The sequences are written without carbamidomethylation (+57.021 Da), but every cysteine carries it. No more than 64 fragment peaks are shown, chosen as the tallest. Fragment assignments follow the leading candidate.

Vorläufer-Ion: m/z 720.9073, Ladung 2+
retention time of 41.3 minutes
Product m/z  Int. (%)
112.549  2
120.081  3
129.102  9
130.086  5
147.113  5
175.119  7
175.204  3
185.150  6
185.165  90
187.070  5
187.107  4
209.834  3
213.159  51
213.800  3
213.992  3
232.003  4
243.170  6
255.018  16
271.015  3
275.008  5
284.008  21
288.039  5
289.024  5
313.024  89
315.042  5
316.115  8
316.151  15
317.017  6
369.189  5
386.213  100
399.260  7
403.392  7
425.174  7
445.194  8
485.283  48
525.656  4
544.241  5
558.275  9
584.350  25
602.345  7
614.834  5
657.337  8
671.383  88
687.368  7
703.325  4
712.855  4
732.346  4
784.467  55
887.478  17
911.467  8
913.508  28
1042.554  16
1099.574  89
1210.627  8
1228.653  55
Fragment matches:
* 175.119 = y_1 +R
* 386.213 = y_3 +PN
* 485.283 = y_4 +V
* 584.350 = y_5 +V
* 671.383 = y_6 +S
* 784.467 = y_7 +I
* 913.508 = y_8 +E
* 1042.554 = y_9 +E
* 1099.574 = y_10 +G
* 213.159 = b_2 +VI
* 369.189 = y_3-NH3
* 185.165 = a_2
* 187.070 = int. GE
* 187.107 = int. SV
* 316.115 = int. GEE
* 399.260 = int. ISVV
First choice: VIKGEEISVVPNR at M+1 85%
Modifications: none | Molecular formula: C63H110N18O20 | Explained intensity: 62% | Bonds covered: 10 of 12 | Source protein: Interleukin-36 receptor antagonist protein (IL36RN, Q9UBH0) | Residues: 36-48 | Species: Homo sapiens | Stretches of unproven order: V1-I2, P11-N12

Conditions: The sample derives from Homo sapiens. The proteins had been digested by trypsin. Ions fragmented via HCD.